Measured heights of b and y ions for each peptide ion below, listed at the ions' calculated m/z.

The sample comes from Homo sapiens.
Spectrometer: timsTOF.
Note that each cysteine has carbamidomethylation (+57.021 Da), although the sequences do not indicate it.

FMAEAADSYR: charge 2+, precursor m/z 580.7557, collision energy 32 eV
{682.315, 999} <y6>, {350.153, 876} <b3>, {479.196, 725} <b4>, {279.116, 719} <b2>, {882.395, 705} <y8>, {425.214, 581} <y3>
{611.278, 500} <y5>, {540.241, 472} <y4>, {811.358, 397} <y7>, {1013.436, 397} <y9>

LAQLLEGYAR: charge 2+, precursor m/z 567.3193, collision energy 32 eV
{595.283, 999} <y5>, {708.367, 836} <y6>, {821.452, 456} <y7>, {313.187, 179} <b3>, {949.510, 148} <y8>, {1020.547, 130} <y9>
{888.483, 93} <b8>, {246.156, 91} <y2>, {725.419, 84} <b7>, {426.271, 81} <b4>, {409.219, 79} <y3>, {668.398, 76} <b6>
{539.355, 67} <b5>, {466.241, 60} <y4>

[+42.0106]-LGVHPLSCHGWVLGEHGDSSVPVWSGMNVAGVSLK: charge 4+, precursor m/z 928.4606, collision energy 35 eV
{624.824, 999} <y12 2+>, {722.884, 482} <y14 2+>, {1232.097, 332} <b23 2+>, {550.769, 301} <b10 2+>, {749.885, 297} <b13 2+>, {787.467, 271} <y8>
{693.343, 261} <b12 2+>, {916.964, 261} <y18 2+>, {488.268, 246} <y10 2+>, {574.356, 243} <y6>, {1334.663, 235} <y26 2+>, {1213.113, 233} <y24 2+>
{1134.037, 230} <b21 2+>, {859.451, 222} <y17 2+>, {1444.762, 220} <y14>, {997.471, 217} <b18 2+>, {503.319, 207} <y5>, {347.229, 204} <y3>
{772.419, 181} <y15 2+>, {260.197, 172} <y2>, {1062.561, 166} <y11>, {312.192, 162} <b3>, {449.251, 159} <b4>, {446.297, 151} <y4>
{673.424, 149} <y7>, {531.784, 148} <y11 2+>, {1325.137, 144} <b24 2+>, {1462.684, 134} <b27 2+>, {1163.578, 133} <y23 2+>, {1043.509, 108} <b9>
{918.508, 106} <y9>, {1397.164, 97} <b26 2+>, {746.420, 90} <b7>, {522.258, 77} <b9 2+>, {975.529, 73} <y10>, {1347.709, 73} <y13>
{1248.641, 69} <y12>

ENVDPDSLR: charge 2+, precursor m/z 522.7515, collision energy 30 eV
{587.315, 999} <y5>, {375.235, 717} <y3>, {702.342, 452} <y6>, {801.410, 320} <y7>, {288.203, 245} <y2>, {244.093, 162} <b2>
{490.262, 140} <y4>, {343.161, 130} <b3>, {915.453, 130} <y8>, {458.188, 127} <b4>

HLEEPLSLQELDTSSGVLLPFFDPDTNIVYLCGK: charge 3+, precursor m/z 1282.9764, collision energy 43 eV
{1031.539, 999} <b19 2+>, {918.455, 516} <b17 2+>, {1284.647, 411} <b23 2+>, {1227.134, 335} <b22 2+>, {364.165, 322} <y3>, {974.997, 315} <b18 2+>
{1394.662, 296} <y12>, {893.429, 289} <y15 2+>, {1084.558, 273} <y19 2+>, {1128.074, 256} <y20 2+>, {719.372, 246} <b6>, {1289.674, 246} <b11>
{1171.590, 217} <y21 2+>, {477.249, 210} <y4>, {640.312, 191} <y5>, {1541.730, 184} <y13>, {1080.065, 177} <b20 2+>, {949.971, 174} <y16 2+>
{1006.514, 171} <y17 2+>, {640.321, 155} <y11 2+>, {1279.635, 128} <y11>, {1604.308, 128} <b29 2+>, {1669.847, 125} <y30 2+>, {1279.628, 122} <y23 2+>
{966.508, 118} <y8>, {1685.840, 115} <b30 2+>, {1067.555, 108} <y9>

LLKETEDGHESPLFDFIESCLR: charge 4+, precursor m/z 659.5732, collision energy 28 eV
{856.412, 999} <b15 2+>, {462.734, 978} <y7 2+>, {620.296, 863} <b11 2+>, {664.308, 728} <y5>, {725.365, 728} <b13 2+>, {535.266, 706} <y4>
{924.461, 663} <y7>, {777.392, 657} <y6>, {929.947, 535} <b16 2+>, {668.823, 528} <b12 2+>, {448.234, 414} <y3>, {714.403, 307} <b6>
{798.899, 300} <b14 2+>, {1039.488, 293} <y8>

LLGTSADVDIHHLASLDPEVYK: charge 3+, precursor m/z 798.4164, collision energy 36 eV
{1084.037, 999} <y20 2+>, {658.341, 439} <b7>, {1005.002, 431} <y18 2+>, {879.955, 426} <b17 2+>, {686.865, 356} <b13 2+>, {761.407, 319} <y13 2+>
{630.323, 316} <b12 2+>, {704.865, 316} <y12 2+>, {1055.526, 296} <y19 2+>, {872.436, 290} <b9>, {818.920, 272} <y14 2+>, {1271.663, 264} <y11>
{1021.520, 259} <y9>, {635.340, 254} <y5>, {409.245, 251} <y3>, {925.968, 251} <y16 2+>, {227.175, 241} <b2>, {385.245, 228} <b4>
{310.176, 209} <y2>, {961.486, 191} <y17 2+>, {868.454, 186} <y15 2+>, {1140.579, 180} <y21 2+>, {636.335, 178} <y11 2+>, {543.314, 175} <b6>
{950.483, 173} <y8>, {472.277, 167} <b5>, {993.002, 157} <b19 2+>, {511.264, 152} <y9 2+>, {750.367, 125} <y6>, {1042.537, 125} <b20 2+>
{1134.604, 115} <y10>, {757.409, 105} <b8>, {985.520, 102} <b10>, {284.197, 92} <b3>, {863.451, 81} <y7>

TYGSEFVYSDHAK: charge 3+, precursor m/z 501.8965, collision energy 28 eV
{720.331, 999} <y6>, {355.209, 792} <y3>, {557.268, 707} <y5>, {819.400, 695} <y7>, {620.286, 528} <y11 2+>, {685.283, 487} <b6>
{470.236, 435} <y4>, {591.775, 435} <y10 2+>, {360.669, 422} <y6 2+>, {265.118, 305} <b2>, {1095.510, 244} <y9>, {1149.474, 219} <b10>
{966.468, 203} <y8>, {538.214, 166} <b5>

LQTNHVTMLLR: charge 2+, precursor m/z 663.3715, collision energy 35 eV
{869.503, 999} <y7>, {343.198, 882} <b3>, {633.375, 827} <y5>, {242.150, 511} <b2>, {983.545, 461} <y8>, {532.328, 433} <y4>
{594.299, 422} <b5>, {1038.540, 416} <b9>, {1084.593, 355} <y9>, {457.241, 300} <b4>, {794.416, 261} <b7>, {401.287, 228} <y3>
{693.368, 216} <b6>, {732.444, 189} <y6>

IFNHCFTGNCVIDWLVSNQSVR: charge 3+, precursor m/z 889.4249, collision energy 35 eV
{789.421, 999} <y7>, {690.353, 979} <y6>, {902.505, 410} <y8>, {789.845, 372} <b13 2+>, {988.961, 340} <b16 2+>, {675.790, 293} <b11 2+>
{603.321, 281} <y5>, {626.255, 275} <b10 2+>, {544.796, 220} <y9 2+>, {489.278, 192} <y4>, {939.427, 164} <b15 2+>, {1203.612, 121} <y10>
{658.852, 120} <y11 2+>, {361.219, 108} <y3>, {1088.585, 100} <y9>, {451.756, 94} <y8 2+>, {788.401, 93} <y13 2+>, {1153.528, 88} <b19 2+>
{1197.044, 86} <b20 2+>, {732.332, 74} <b12 2+>, {1089.498, 74} <b18 2+>, {1091.473, 74} <b9>, {512.262, 74} <b4>, {1316.696, 73} <y11>
{1350.572, 69} <b11>, {1463.656, 63} <b12>, {882.885, 60} <b14 2+>, {977.430, 60} <b8>, {274.187, 55} <y2>, {489.219, 54} <b8 2+>
{395.214, 53} <y7 2+>, {1203.557, 53} <y20 2+>, {1251.503, 46} <b10>, {708.386, 45} <y12 2+>, {1032.477, 45} <b17 2+>, {546.240, 43} <b9 2+>
{873.933, 40} <y15 2+>, {375.203, 39} <b3>, {602.309, 37} <y10 2+>, {672.292, 37} <b5>, {1246.578, 36} <b21 2+>, {1415.764, 34} <y12>
{819.361, 32} <b6>, {920.408, 32} <b7>, {1578.683, 22} <b13>

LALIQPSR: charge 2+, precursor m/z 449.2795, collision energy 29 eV
{600.346, 999} <y5>, {784.468, 778} <y7>, {713.430, 412} <y6>, {487.262, 370} <y4>, {298.213, 258} <b3>, {411.297, 210} <b4>
{359.204, 196} <y3>, {262.151, 174} <y2>

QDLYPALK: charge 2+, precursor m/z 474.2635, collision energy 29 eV
{428.287, 999} <y4>, {331.234, 405} <y3>, {591.350, 307} <y5>, {260.197, 165} <y2>, {244.093, 142} <b2>, {704.434, 137} <y6>
{617.293, 118} <b5>, {357.177, 117} <b3>, {520.240, 104} <b4>, {819.461, 90} <y7>, {801.414, 59} <b7>, {688.330, 42} <b6>